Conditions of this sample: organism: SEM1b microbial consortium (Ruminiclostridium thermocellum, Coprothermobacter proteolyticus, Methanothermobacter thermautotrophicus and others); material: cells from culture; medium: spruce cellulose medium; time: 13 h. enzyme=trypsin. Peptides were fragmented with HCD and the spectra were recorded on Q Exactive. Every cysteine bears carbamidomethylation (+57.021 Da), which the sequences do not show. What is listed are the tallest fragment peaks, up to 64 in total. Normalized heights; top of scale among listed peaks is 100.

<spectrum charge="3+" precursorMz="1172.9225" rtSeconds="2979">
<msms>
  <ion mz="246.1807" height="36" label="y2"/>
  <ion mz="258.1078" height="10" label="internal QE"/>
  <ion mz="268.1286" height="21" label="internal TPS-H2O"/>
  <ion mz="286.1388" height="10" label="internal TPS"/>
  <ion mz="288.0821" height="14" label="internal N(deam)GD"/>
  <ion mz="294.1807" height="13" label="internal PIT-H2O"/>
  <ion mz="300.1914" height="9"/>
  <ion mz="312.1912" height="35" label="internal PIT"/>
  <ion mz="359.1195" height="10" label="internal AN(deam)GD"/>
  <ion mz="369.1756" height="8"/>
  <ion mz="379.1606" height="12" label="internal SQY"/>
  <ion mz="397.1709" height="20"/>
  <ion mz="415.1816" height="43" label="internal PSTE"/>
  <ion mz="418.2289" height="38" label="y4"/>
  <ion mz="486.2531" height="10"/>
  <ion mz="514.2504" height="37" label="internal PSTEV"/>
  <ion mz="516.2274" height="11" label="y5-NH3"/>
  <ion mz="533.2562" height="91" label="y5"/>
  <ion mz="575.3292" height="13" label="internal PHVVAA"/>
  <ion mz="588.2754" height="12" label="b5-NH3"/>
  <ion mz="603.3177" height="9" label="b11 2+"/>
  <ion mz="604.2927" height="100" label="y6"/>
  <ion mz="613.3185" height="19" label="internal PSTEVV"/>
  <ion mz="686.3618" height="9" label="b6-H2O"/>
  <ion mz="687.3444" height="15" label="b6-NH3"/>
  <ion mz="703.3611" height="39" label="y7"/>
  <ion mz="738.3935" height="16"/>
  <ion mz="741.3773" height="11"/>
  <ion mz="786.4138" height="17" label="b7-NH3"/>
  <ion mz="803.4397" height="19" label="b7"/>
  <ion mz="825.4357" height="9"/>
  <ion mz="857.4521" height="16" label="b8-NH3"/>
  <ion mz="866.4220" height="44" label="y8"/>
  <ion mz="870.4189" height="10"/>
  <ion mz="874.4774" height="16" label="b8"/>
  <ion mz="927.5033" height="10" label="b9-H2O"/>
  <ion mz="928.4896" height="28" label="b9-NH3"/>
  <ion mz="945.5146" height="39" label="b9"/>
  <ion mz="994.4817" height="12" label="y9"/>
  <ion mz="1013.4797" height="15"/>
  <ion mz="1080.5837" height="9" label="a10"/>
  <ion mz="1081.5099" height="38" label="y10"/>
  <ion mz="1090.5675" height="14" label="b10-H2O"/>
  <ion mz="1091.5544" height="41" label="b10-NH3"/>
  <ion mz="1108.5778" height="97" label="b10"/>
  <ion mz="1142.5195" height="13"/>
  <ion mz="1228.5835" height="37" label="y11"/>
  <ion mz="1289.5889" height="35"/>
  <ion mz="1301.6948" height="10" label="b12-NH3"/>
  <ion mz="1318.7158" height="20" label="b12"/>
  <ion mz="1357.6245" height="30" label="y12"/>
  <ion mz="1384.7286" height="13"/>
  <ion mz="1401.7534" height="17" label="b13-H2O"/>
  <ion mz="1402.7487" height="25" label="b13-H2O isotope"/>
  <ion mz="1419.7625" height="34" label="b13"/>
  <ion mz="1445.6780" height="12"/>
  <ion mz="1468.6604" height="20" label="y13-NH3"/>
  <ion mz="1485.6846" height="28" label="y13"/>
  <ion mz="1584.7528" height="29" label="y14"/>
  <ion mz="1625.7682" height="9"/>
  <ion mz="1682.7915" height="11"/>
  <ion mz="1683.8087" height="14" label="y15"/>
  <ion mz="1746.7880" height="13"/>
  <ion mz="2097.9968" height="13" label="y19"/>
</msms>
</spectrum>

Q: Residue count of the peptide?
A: Its length is 32 residues.

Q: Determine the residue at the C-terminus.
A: Lysine, symbol K.

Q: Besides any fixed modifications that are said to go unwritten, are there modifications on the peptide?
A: Yes, this peptide has deamidation on N28.

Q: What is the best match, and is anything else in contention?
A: QIEPHVVAAYPITPSTEVVQEFSQYVAN(deam)GDVK, 99%

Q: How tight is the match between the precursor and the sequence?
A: That is an error of -0.1 ppm, since the calculated m/z is 1172.9226.

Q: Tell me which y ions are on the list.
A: y2, y4, y5, y6, y7, y8, y9, y10, y11, y12, y13, y14, y15 and y19.